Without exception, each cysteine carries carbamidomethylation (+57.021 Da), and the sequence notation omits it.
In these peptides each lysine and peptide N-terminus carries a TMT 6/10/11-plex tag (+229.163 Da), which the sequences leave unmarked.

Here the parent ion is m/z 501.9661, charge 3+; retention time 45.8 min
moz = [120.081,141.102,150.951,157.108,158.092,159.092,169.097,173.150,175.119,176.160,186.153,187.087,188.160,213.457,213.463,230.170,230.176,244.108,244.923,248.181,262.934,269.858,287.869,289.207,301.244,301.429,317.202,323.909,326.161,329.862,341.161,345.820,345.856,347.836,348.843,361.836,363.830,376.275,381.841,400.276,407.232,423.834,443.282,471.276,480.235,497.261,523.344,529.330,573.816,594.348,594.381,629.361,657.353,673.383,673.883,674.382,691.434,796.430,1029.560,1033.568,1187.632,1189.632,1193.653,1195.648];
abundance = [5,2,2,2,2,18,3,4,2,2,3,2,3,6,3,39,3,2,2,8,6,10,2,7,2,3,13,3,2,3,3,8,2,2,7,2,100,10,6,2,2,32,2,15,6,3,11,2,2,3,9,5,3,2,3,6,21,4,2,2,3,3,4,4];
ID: SPGWRPAFK, 99%
Theoretical neutral mass: 1502.8764 Da
Intensity explained: 38%
Bonds covered: 7 of 8
From protein: Solute carrier family 12 member 2 (Slc12a2, P55012)
Measured neutral mass: 1502.876 Da
Residues whose order the peaks leave open: P2-G3
Fragment assignments: Imm-F (120.081); Imm-W (159.092); tag ion (230.170); a1 (289.207); b1 (317.202); int PGW (341.161); y1 (376.275); b5^2 (407.232); a3 (443.282); b3 (471.276); int PGWR (497.261); y2 (523.344); y8^2 (594.348); y3 (594.381); a4 (629.361); b4 (657.353); y4 (691.434); b5-NH3 (796.430)

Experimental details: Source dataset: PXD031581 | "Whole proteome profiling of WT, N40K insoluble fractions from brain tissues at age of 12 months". Sampled organism(s): Mus musculus. Insoluble proteome of hippocampus from 12-month-old wild-type and N40K transgenic mice (splicing-related Alzheimer's disease model) was profiled to find protein changes in insoluble fractions. Samples were TMT-multiplexed and fractionated by basic pH reverse-phase chromatography before LC-MS/MS. The protease used was trypsin. Spectra were recorded on Q Exactive HF using HCD fragmentation.